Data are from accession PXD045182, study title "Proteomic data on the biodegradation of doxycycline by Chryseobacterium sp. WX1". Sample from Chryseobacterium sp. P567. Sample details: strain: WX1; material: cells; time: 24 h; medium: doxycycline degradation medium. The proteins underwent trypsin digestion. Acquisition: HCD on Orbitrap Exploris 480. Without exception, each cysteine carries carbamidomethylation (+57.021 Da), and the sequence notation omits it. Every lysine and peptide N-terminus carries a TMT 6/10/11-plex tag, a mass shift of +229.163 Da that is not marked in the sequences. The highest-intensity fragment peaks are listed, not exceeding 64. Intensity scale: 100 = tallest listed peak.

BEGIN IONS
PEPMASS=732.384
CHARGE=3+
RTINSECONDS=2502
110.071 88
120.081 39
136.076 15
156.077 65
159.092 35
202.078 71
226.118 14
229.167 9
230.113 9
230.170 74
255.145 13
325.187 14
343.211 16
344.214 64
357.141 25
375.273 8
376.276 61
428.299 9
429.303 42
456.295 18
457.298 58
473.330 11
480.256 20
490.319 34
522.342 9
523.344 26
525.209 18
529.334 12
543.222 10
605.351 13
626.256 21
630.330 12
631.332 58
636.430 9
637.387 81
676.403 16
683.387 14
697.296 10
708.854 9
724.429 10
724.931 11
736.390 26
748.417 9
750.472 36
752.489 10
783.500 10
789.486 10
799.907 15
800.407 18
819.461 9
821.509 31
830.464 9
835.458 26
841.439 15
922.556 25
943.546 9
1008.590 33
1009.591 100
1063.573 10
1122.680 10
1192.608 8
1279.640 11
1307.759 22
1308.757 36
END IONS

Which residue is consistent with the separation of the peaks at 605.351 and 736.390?
The residue matching the gap of 131.039 is methionine (M), residue mass 131.040.

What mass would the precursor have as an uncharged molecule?
2194.130 Da [(m/z − 1.00728) × 3].

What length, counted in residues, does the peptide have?
The peptide is 17 residues long.

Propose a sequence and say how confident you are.
DFLMVIDESHVTVPQVH (high)

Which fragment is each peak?
m/z 110.07: imm H
m/z 120.08: imm F
m/z 156.08: y1
m/z 230.17: whole tag
m/z 255.15: y2
m/z 325.19: internal VPQ
m/z 480.26: y4
m/z 605.35: b3
m/z 708.85: b10++
m/z 736.39: b4
m/z 799.91: b12-H2O++
m/z 800.41: b12-H2O++ M+1
m/z 835.46: b5
m/z 1063.57: b7
m/z 1192.61: b8
m/z 1279.64: b9

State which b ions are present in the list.
b3, b4, b5, b7, b8, b9 and b10.

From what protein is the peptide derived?
UvrABC system protein B (uvrB, A0A1Z3W6K2, Chryseobacterium indologenes), residues 330 to 346.

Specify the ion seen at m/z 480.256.
Peak at m/z 480.256, assigned y4: the last 4 residues (PQVH), charge 1+.